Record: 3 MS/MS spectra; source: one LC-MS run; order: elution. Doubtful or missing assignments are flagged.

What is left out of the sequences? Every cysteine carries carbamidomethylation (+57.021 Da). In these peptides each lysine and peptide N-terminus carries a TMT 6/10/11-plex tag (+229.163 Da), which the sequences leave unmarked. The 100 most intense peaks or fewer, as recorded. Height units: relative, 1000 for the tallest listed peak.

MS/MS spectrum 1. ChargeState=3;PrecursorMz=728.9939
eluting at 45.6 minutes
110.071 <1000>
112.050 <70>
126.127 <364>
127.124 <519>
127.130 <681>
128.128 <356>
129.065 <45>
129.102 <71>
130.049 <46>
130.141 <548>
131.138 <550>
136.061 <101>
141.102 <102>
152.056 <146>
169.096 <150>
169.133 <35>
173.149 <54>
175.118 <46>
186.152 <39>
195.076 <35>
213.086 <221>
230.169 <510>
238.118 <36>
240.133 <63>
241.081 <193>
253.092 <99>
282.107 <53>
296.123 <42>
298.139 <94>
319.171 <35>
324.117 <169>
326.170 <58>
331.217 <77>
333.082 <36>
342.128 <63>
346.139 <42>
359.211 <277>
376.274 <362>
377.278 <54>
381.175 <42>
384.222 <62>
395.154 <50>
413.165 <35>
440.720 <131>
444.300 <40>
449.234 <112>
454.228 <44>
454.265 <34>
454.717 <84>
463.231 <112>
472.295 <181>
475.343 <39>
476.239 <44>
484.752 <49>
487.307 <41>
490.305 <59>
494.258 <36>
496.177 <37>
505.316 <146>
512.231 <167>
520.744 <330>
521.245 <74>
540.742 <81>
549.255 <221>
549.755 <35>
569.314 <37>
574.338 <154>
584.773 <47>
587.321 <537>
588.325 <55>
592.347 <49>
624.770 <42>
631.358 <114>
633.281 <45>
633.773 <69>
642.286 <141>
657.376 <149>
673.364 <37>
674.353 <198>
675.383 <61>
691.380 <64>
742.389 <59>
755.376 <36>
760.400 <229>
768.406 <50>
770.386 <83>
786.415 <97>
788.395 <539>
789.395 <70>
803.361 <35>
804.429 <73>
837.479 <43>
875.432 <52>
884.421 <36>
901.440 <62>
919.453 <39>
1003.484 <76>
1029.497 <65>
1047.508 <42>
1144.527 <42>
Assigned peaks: 376.274 is y(1) +K, 505.316 is y(2) +E, 592.347 is y(3) +S, 359.211 is b(1) +E, 472.295 is b(2) +L, 587.321 is b(3) +N(+0.98), 487.307 is y(2)-18, 574.338 is y(3)-18, 675.383 is y(4)-18, 804.429 is y(5)-18, 919.453 is y(6)-18, 1047.508 is y(8)-18, 569.314 is b(3)-18, 770.386 is b(5)-98, 454.228 is b(6)-98^2+, 633.281 is b(10)-98^2+, 331.217 is a(1), 444.300 is a(2), 110.071 is immonium H, 230.169 is tag ion, 126.127 is reporter, 127.124 is reporter, 127.130 is reporter, 128.128 is reporter, 130.141 is reporter, 131.138 is reporter, 377.278 is y(1) isotope, 588.325 is b(3) isotope
Shortlist:
- ELN(+0.98)S(+79.97)NHDGADETSEK (0.75)
- another sequence or form (0.25)
Measured neutral mass: 2183.960 Da

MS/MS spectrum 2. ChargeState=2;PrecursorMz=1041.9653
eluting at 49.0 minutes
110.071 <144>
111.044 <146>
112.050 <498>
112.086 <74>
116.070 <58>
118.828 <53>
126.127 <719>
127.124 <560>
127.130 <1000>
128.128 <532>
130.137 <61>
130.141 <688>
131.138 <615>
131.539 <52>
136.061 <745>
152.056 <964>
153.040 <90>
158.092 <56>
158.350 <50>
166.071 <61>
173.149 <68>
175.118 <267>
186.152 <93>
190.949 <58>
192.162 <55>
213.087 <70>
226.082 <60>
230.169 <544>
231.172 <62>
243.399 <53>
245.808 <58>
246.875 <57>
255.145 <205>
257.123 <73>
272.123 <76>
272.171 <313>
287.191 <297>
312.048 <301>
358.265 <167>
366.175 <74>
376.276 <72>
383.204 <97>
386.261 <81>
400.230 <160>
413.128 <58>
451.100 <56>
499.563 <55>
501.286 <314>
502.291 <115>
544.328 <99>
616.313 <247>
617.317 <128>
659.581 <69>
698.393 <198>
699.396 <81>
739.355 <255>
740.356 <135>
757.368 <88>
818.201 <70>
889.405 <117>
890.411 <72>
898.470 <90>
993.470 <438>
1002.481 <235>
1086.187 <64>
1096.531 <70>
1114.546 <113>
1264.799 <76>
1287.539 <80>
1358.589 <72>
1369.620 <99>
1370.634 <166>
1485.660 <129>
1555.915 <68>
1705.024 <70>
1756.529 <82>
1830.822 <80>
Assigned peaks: 175.118 is y(1) +R, 272.171 is y(2) +P, 400.230 is y(3) +Q, 698.393 is y(6) +AVQ, 898.470 is y(8) +AE, 287.191 is b(1) +G, 386.261 is b(2) +V, 501.286 is b(3) +D, 616.313 is b(4) +D, 889.405 is b(7) +GTD, 158.092 is y(1)-17, 255.145 is y(2)-17, 383.204 is y(3)-17, 1096.531 is y(10)-98, 1369.620 is y(13)-98, 1358.589 is b(12)-98, 358.265 is a(2), 272.123 is int AEA, 112.086 is immonium R-17, 230.169 is tag ion, 126.127 is reporter, 127.124 is reporter, 127.130 is reporter, 128.128 is reporter, 130.137 is reporter, 130.141 is reporter, 131.138 is reporter, 231.172 is tag ion isotope, 502.291 is b(3) isotope, 617.317 is b(4) isotope, 699.396 is y(6) isotope, 890.411 is b(7) isotope
Shortlist:
- GVDDGTDS(+79.97)EAEAVQQPR (0.85)
- GVDDGT(+79.97)DSEAEAVQQPR (0.15)
Mods: phosphorylation on S8 | Precursor mass error: +2.6 ppm | Explained intensity: 56% | Cleavages seen: 10 of 16 | Protein match: Histone-lysine N-methyltransferase 2B (KMT2B, Q9UMN6) | Measured neutral mass: 2081.916 Da

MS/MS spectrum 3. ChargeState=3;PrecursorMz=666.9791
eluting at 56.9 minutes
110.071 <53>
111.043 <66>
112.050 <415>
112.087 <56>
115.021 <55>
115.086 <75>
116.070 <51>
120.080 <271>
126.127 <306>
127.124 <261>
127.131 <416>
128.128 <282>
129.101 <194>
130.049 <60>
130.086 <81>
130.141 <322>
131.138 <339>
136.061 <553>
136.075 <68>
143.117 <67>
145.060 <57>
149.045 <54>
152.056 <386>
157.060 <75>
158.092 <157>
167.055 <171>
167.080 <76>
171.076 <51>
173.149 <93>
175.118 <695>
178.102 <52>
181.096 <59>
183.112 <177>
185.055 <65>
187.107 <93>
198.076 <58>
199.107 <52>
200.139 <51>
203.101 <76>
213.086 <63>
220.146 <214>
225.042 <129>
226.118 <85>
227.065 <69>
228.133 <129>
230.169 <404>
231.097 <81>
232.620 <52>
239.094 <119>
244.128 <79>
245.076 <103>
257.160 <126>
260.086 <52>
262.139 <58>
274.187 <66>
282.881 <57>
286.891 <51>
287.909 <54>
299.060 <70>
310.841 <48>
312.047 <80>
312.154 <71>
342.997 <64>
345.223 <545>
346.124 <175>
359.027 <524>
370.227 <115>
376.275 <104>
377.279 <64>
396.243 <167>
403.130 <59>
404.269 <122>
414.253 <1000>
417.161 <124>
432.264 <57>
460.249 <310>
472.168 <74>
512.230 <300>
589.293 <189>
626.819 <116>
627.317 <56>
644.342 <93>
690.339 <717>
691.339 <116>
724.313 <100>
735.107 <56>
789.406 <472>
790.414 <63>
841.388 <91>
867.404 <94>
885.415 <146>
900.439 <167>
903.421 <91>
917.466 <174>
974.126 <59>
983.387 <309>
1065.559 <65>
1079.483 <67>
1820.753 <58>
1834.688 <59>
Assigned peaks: 175.118 is y(1) +R, 274.187 is y(2) +V, 345.223 is y(3) +A, 460.249 is y(4) +D, 589.293 is y(5) +E, 690.339 is y(6) +T, 789.406 is y(7) +V, 917.466 is y(8) +Q, 512.230 is b(2) +T(+79.97)T, 724.313 is b(4) +PN(+0.98), 983.387 is b(7) +SGD, 158.092 is y(1)-17, 257.160 is y(2)-17, 900.439 is y(8)-17, 414.253 is b(2)-98, 885.415 is b(7)-98, 145.060 is int SG, 181.096 is int TP-18, 199.107 is int TP, 200.139 is int VQ-28, 203.101 is int TE-28, 213.086 is int PN(+0.98), 227.065 is int ED-18, 228.133 is int VQ, 231.097 is int TE, 245.076 is int ED, 260.086 is int N(+0.98)SG, 346.124 is int TED, 417.161 is int TEDA, 472.168 is int PN(+0.98)SGD, 112.087 is immonium R-17, 230.169 is tag ion, 126.127 is reporter, 127.124 is reporter, 127.131 is reporter, 128.128 is reporter, 130.141 is reporter, 131.138 is reporter, 691.339 is y(6) isotope, 790.414 is y(7) isotope
Shortlist:
- T(+79.97)TPN(+0.98)SGDVQVTEDAVR (0.90)
Mods: phosphorylation on T1 and deamidation on N4 | Precursor mass error: +0.4 ppm | Explained intensity: 58% | Cleavages seen: 11 of 15 | Protein match: General transcription factor IIF subunit 1 (GTF2F1, P35269) | Measured neutral mass: 1997.915 Da

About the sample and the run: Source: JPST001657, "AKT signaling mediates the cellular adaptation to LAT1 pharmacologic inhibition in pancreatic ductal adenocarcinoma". Organism: Homo sapiens. Cell lysates digested, labelled with tandem mass tags, phosphopeptides enriched by immobilized metal affinity chromatography (stepwise elution fractions); LC-MS/MS on a Q Exactive with MS2-based TMT quantitation. The protease used was trypsin. Data acquired on Q Exactive.